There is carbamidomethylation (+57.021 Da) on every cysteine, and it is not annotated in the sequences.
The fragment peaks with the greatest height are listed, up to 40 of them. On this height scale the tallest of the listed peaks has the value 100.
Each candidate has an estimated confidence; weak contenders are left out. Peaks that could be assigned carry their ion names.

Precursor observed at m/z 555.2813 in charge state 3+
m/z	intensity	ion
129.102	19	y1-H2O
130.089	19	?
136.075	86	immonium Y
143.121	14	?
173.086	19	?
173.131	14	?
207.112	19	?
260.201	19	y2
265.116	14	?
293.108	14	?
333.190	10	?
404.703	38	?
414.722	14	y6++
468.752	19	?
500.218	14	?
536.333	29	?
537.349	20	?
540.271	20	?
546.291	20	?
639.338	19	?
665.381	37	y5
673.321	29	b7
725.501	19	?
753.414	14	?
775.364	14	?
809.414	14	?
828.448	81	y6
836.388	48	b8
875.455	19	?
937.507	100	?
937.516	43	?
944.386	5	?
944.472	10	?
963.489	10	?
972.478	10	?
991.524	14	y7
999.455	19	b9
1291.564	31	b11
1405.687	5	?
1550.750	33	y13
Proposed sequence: LGSRGDSYYEYLLK
Match confidence: fairly confident, 90%
Elemental formula: C76H114N18O24
Theoretical neutral mass: 1662.8253 Da
Mass error: -2.0 ppm
Share of listed intensity explained: 43%
Backbone bonds with an ion: 6 of 13
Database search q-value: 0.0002
Stretches of unproven order: G2-S7, E10-Y11, L13-K14

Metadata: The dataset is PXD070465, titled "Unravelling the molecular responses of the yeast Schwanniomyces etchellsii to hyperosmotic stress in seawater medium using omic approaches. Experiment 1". Sample details: organism: Schwanniomyces etchellsii; strain: CECT 11406; material: yeast cells. Proteolysis: trypsin. Data acquired on TripleTOF 6600+.